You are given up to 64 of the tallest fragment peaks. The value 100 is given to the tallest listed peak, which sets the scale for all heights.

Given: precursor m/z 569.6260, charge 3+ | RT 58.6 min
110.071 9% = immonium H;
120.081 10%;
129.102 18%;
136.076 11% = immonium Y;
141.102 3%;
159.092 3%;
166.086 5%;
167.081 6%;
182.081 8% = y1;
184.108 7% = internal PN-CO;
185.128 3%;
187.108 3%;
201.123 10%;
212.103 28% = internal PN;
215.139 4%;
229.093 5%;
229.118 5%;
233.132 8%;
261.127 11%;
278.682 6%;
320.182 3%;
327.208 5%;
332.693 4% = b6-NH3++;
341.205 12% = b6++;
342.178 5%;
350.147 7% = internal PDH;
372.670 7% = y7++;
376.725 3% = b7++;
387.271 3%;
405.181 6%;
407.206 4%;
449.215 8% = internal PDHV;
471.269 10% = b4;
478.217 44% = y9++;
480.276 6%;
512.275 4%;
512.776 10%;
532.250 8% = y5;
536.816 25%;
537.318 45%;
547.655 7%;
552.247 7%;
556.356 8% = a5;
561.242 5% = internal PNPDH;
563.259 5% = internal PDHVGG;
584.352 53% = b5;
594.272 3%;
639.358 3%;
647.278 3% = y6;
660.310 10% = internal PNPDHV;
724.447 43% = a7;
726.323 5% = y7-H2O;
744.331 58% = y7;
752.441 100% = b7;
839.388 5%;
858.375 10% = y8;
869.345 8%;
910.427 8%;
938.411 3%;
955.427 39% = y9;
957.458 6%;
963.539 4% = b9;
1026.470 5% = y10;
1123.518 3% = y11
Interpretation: SRINLPAPNPDHVGGY
Est. probability: 0.99
Other contenders: none in contention
PTMs: none; Elemental formula: C75H115N23O23; Precursor mass error: +1.5 ppm; Intensity explained: 66%; Bonds covered: 9 of 15; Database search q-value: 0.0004; Protein's organism: Homo sapiens; Observed mass: 1705.856 Da

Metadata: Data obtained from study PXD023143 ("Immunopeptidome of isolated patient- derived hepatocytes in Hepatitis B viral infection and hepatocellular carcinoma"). The sample derives from Homo sapiens. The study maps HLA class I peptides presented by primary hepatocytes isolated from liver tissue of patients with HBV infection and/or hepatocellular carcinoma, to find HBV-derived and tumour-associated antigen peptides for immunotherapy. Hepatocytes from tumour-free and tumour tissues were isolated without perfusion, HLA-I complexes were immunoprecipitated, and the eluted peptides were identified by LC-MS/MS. Conditions of this sample: extract: HLA-I bound peptides (immunoprecipitation). Sample preparation did not include digestion with a protease. Fragment spectra were generated by HCD and measured on Orbitrap Fusion Lumos.